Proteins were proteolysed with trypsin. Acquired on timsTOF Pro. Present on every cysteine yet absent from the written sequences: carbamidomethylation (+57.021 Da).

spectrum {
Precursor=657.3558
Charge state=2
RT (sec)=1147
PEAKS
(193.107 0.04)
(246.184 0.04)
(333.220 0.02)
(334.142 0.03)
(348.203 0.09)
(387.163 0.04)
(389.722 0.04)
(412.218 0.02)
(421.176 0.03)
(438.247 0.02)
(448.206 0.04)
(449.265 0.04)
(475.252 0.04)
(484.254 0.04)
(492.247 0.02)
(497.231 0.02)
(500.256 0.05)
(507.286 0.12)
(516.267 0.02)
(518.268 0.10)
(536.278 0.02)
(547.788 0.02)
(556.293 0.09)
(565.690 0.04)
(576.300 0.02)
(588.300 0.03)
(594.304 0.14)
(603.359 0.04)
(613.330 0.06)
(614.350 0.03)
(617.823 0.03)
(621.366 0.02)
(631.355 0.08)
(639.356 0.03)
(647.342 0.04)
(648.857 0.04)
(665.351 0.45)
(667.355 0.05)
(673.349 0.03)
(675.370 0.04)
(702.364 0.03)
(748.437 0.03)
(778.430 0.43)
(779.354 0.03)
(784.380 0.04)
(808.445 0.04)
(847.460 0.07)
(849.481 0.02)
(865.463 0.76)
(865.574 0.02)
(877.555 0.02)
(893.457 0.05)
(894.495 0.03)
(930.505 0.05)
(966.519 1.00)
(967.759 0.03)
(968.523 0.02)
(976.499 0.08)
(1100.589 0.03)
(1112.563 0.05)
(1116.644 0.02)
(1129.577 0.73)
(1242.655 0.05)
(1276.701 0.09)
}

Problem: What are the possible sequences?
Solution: {"AIYTSLASSSSVK": "confident, 99%"}

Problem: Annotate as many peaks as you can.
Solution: y2 246.184 | y3 333.220 | y5 507.286 | y6 594.304 | y7 665.351 | y8 778.430 | y8++ 389.722 | y9 865.463 | y10 966.519 | y11 1129.577 | y12 1242.655 | b5 536.278 | y6-H2O 576.300 | y7-H2O 647.342 | y9-H2O 847.460 | y10-NH3++ 475.252 | y11-NH3 1112.563 | y11-H2O++ 556.293 | y12-NH3++ 613.330 | b5-H2O 518.268 | b6-H2O 631.355

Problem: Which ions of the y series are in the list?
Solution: y2, y3, y5, y6, y7, y8, y9, y10, y11 and y12.

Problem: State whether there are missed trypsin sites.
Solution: Zero.

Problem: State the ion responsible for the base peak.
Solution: m/z 966.519 is assigned as y10, that is, the last 10 residues (TSLASSSSVK), charge 1+.

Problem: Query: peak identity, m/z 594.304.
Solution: m/z: 594.304 | Ion: y6 | Description: the last 6 residues (SSSSVK), charge 1+